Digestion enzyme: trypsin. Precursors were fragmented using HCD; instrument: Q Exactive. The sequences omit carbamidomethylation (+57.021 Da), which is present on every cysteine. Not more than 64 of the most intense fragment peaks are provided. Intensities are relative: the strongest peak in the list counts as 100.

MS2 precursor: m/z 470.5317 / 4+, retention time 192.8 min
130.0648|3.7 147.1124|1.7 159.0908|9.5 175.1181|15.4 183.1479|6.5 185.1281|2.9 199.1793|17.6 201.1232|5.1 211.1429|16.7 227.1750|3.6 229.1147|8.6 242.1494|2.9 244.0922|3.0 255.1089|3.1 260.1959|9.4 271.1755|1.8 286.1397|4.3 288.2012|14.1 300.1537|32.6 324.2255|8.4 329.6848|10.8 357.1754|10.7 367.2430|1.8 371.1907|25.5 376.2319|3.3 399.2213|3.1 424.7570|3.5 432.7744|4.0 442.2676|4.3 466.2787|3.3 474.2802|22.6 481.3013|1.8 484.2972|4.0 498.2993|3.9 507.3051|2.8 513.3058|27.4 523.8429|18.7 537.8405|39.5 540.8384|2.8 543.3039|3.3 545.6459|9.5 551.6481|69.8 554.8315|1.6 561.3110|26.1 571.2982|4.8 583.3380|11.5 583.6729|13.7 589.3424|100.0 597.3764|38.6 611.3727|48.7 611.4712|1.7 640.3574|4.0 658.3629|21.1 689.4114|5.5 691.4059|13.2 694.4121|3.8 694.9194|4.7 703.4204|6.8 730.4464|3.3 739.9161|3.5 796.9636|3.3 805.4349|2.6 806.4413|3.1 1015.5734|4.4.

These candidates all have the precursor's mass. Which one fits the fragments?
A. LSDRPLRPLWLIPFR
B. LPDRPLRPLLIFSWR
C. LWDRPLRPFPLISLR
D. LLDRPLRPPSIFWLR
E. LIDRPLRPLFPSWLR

E (LIDRPLRPLFPSWLR). Looking at matched b and y ions, we get 3 for A, 4 for B, 4 for C, 13 for D and 19 for E.

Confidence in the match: 99%
Assignments: 175.1181 [y_1], 288.2012 [y_2], 474.2802 [y_3], 561.3110 [y_4], 658.3629 [y_5], 329.6848 [y_5 2+], 805.4349 [y_6], 1015.5734 [y_8], 691.4059 [y_11 2+], 513.3058 [y_12 3+], 551.6481 [y_13 3+], 589.3424 [y_14 3+], 227.1750 [b_2], 498.2993 [b_4], 432.7744 [b_7 2+], 481.3013 [b_8 2+], 537.8405 [b_9 2+], 611.3727 [b_10 2+], 703.4204 [b_12 2+], 271.1755 [y_2-NH3], 543.3039 [y_4-H2O], 640.3574 [y_5-H2O], 694.4121 [b_12-H2O 2+], 199.1793 [a_2], 466.2787 [precursor-NH3 4+], 183.1479 [internal PL-CO], 211.1429 [internal PL], 367.2430 [internal RPL], 159.0908 [imm. W], 694.9194 [b_12-H2O 2+ 13C]